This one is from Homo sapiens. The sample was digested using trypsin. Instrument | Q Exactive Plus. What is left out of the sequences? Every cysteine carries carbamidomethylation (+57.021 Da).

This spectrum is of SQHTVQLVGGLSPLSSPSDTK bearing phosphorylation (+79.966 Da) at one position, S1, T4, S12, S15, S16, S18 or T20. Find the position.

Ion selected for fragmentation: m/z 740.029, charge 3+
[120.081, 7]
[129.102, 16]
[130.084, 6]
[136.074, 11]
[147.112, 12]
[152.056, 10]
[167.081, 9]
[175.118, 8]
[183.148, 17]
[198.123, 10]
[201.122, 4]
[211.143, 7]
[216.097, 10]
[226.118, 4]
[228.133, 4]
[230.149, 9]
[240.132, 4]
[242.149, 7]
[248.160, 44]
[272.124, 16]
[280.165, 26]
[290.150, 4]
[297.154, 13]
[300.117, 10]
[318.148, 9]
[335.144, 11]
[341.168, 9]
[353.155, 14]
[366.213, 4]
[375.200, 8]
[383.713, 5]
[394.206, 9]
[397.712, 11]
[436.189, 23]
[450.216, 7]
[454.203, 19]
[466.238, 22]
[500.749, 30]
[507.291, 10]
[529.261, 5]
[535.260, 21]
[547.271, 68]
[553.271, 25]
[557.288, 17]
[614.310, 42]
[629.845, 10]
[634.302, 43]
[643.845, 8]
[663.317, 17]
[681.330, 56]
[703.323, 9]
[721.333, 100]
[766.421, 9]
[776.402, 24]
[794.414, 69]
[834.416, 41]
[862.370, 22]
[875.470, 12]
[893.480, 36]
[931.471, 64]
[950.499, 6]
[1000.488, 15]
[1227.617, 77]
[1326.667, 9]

The modification sits at S12, so the peptide is SQHTVQLVGGLS[Phospho]PLSSPSDTK. It is S12, and not S15, that fits y7 at 721.333, y8 at 834.416 and y9 at 931.471. The fragment evidence, y6 at 634.302, y7 at 721.333 and y9 at 931.471, agrees with S12 but not with S16. Agreement with y5 at 547.271, y7 at 721.333 and y9 at 931.471 is found for S12 but not for S18.

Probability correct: 99%
Assigned peaks: 721.33 = y7 | 1227.62 = y13-H3PO4 | 794.41 = b7 | 547.27 = y5 | 931.47 = y9 | 681.33 = b6 | 248.16 = y2 | 634.30 = y6 | 614.31 = y13-H3PO4^2 | 834.42 = y8 | 893.48 = b8 | 500.75 = y10-H3PO4^2 | 553.27 = b5 | 776.40 = b7-H2O | 436.19 = b4-H2O | 466.24 = y9^2 | 535.26 = b5-H2O | 454.20 = b4 | 183.15 = internal-PL-CO | 663.32 = b6-H2O | 557.29 = y11-H3PO4^2 | 272.12 = internal-SSP | 129.10 = y1-H2O | 1000.49 = y10-H3PO4 | 353.16 = b3 | 875.47 = b8-H2O | 147.11 = y1 | 397.71 = b7^2 | 335.14 = b3-H2O | 300.12 = internal-PSD | 216.10 = b2 | 341.17 = b6^2 | 766.42 = a7 | 703.32 = y7-H2O | 230.15 = y2-H2O | 643.85 = b13-H3PO4^2 | 450.22 = y4 | 242.15 = internal-QL | 211.14 = internal-PL | 950.50 = b9 | 130.08 = y1-NH3 | 529.26 = y5-H2O | 201.12 = internal-TV | 228.13 = internal-VQ